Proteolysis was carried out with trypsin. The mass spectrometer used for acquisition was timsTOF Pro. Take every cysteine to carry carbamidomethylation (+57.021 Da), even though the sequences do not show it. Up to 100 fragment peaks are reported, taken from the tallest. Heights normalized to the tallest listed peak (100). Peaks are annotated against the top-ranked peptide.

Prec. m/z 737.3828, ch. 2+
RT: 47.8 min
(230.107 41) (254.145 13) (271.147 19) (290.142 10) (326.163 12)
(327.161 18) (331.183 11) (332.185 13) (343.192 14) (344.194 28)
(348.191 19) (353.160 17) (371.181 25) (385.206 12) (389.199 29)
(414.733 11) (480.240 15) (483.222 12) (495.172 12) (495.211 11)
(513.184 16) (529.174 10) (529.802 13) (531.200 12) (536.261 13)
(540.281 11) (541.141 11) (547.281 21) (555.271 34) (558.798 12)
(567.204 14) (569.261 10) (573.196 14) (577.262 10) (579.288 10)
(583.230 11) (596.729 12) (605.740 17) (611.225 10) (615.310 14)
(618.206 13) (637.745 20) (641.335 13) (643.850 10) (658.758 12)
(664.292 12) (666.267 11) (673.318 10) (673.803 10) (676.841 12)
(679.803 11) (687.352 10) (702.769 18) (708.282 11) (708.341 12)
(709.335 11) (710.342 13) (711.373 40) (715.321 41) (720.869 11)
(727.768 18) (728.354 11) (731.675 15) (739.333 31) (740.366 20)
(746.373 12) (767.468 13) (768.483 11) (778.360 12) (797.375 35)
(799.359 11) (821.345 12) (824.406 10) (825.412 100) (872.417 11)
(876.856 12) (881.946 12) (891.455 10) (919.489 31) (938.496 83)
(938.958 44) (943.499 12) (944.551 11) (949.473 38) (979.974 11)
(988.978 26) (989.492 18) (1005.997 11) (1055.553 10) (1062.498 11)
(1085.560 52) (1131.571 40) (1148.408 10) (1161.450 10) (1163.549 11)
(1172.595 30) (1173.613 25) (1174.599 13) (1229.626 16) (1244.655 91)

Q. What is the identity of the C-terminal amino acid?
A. N, asparagine.

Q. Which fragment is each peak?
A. 230.11 is y2+ +PN | 343.19 is y3+ +L | 555.27 is y5+ +PD | 711.37 is y6+ +R | 825.41 is y7+ +N | 938.50 is y8+ +L | 1085.56 is y9+ +F | 1172.60 is y10+ +S | 389.20 is b4+ | 536.26 is b5+ +F | 919.49 is b8+ +LNR | 1131.57 is b10+ +PD | 1244.66 is b11+ +L | 326.16 is y3-NH3+ | 746.37 is b7-NH3+ | 483.22 is internal-NRPD

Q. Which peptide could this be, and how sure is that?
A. TSLSFLNRPDLPN
Conf.: 99%